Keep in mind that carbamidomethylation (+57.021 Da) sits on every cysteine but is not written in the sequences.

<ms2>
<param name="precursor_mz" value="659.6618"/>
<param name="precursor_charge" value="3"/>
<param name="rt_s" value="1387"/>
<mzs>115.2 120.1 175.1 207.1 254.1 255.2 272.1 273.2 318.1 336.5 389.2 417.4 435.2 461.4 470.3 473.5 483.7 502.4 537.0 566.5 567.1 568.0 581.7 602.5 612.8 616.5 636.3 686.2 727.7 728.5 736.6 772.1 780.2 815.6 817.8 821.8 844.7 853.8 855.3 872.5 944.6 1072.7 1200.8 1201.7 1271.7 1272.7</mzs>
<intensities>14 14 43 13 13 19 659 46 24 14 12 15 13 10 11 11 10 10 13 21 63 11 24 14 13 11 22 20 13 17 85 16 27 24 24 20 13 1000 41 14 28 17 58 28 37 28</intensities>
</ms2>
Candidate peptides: {"FSTVAGAKESPETERDPR": "strong, 90%"}
Modifications: none; Chemical formula: C83H133N25O31; Calculated mass: 1975.9599 Da; Mass error: +1.8 ppm; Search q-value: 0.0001; Source protein: Catalase (katA, A0A1S1NVM4); Protein's organism: Methylorubrum extorquens; Measured neutral mass: 1975.964 Da; Order not shown by the fragments: F1-S2, T3-A5, G6-D16
Annotated peaks:
853.8: b16^2
272.1: y2
736.6: y13^2
175.1: y1
318.1: b3-18
581.7: y16^3

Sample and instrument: Sample species: Methylorubrum extorquens PA1. The proteins underwent trypsin digestion. Acquired on Orbitrap Fusion with HCD. Expect fragment mass errors of up to 0.5 m/z.